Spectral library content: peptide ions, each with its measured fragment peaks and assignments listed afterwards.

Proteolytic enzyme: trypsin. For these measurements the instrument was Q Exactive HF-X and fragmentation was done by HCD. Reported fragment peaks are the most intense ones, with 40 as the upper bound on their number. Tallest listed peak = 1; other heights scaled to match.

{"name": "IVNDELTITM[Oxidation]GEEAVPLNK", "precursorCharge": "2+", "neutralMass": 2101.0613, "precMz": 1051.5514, "mz": [129.104,147.115,185.167,213.162,230.080,261.159,325.191,327.208,359.124,442.236,453.289,454.273,458.193,471.298,472.211,555.245,570.369,571.280,641.409,654.315,668.332,684.366,734.307,767.404,785.416,789.420,790.424,847.397,880.490,956.517,1033.492,1042.484,1103.553,1140.599,1154.598,1204.602,1317.684,1354.732,1418.734,1531.810], "rel": [0.026,0.032,0.044,0.051,0.050,0.113,0.049,0.023,0.052,0.044,0.031,0.031,0.023,1.000,0.067,0.035,0.047,0.075,0.022,0.033,0.035,0.035,0.030,0.083,0.033,0.025,0.047,0.022,0.041,0.054,0.057,0.063,0.031,0.046,0.036,0.139,0.045,0.022,0.080,0.022], "assignment": ["y(1)-H2O","y(1)","a(2)","b(2)","internal ND","y(2)","internal PLN","b(3)","internal NDE","b(4)","y(4)-H2O","y(4)-NH3","internal VNDE","y(4)","internal NDEL","","y(5)","b(5)","y(6)","","","b(6)","","b(7)-H2O","b(7)","","","","b(8)-H2O","y(9)","","","y(10)","y(11)-CH4SO","","y(11)","y(12)","y(13)-CH4SO","y(13)","y(14)"]}
Estimated probability: 99%